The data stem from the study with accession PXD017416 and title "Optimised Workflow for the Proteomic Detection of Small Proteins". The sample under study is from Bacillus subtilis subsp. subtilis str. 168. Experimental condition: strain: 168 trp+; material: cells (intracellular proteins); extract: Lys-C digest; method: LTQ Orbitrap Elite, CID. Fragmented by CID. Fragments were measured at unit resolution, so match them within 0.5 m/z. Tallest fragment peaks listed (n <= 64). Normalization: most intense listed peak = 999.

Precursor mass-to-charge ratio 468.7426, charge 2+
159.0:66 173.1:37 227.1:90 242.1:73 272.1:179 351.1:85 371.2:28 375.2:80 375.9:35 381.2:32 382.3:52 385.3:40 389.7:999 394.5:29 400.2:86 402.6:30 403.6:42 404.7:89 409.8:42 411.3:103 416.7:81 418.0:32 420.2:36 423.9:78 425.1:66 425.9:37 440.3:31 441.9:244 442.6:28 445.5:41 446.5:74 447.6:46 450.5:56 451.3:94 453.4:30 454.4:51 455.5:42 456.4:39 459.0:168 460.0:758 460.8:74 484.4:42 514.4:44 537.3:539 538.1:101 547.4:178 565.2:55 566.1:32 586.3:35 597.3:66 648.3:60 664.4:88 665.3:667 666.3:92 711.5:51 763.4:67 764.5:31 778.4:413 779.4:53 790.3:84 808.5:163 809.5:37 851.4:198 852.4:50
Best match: SAIQGEGFK (prob. 99%)
Modified residues: none
Molecular formula: C41H65N11O14
Intensity explained: 56%
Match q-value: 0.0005
Protein: Cold shock protein CspB (cspB, P32081)
Location: 31-39
Species: Bacillus subtilis
Specificity: one end was not made by the enzyme
Residues whose order the peaks leave open: S1-A2, G5-E6, G7-F8
Peaks accounted for:
351.1,y3
537.3,y5
665.3,y6
778.4,y7
389.7,y7(2+)
272.1,b3
400.2,b4
586.3,b6
790.3,b8
648.3,y6-17
440.3,b5-17
460.0,parent-18(2+)
538.1,y5 isotope
666.3,y6 isotope
779.4,y7 isotope